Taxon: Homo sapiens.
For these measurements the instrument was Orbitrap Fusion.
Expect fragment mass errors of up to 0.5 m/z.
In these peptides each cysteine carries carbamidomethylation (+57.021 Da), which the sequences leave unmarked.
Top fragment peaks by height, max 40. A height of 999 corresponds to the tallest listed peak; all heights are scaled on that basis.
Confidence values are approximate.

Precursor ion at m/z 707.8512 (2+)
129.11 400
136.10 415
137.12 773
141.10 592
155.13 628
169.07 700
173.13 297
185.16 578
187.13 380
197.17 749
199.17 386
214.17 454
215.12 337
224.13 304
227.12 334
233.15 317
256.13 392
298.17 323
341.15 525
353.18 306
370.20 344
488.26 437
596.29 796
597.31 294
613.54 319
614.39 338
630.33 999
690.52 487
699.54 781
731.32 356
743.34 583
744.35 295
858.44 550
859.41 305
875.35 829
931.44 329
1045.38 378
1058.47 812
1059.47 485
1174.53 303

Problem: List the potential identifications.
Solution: TSPASLDFPESQK[+8.0142], 0.99

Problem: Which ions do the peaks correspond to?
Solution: y9 at 1058.47; y5 at 596.29; y1-H2O at 137.12; y1 at 155.13; y6 at 743.34; y7 at 858.44; y9 13C at 1059.47; b10 at 1045.38; y3 at 370.20; y7 13C at 859.41; y6 13C at 744.35; y5 13C at 597.31